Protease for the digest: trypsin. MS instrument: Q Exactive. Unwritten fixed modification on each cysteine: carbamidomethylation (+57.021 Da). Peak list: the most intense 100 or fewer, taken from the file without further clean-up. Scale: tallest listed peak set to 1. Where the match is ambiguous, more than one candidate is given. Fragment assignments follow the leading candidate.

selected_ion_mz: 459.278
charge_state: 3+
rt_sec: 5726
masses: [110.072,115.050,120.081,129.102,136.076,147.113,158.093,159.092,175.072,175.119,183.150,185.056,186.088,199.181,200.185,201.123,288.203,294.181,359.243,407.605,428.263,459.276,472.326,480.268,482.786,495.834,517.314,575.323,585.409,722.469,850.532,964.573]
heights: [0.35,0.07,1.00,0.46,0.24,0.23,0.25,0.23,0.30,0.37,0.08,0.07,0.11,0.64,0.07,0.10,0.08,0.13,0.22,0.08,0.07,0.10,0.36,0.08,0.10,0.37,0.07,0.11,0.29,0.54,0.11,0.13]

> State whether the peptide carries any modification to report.
The answer is no.

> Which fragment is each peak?
y1 +R 175.119; y2 +L 288.203; y3 +A 359.243; y4 +L 472.326; y5 +L 585.409; y6 +H 722.469; y7 +Q 850.532; y8 +N 964.573; y8^2 482.786; y10^2 +NA 575.323; y1-NH3 158.093; a2 199.181; p^3 459.276; internal NA 186.088; immonium H 110.072; a2 iso1 200.185

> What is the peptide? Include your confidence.
LINANQHLLALR, 99%

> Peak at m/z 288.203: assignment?
m/z 288.203 is assigned as y2, that is, the last 2 residues (LR), charge 1+.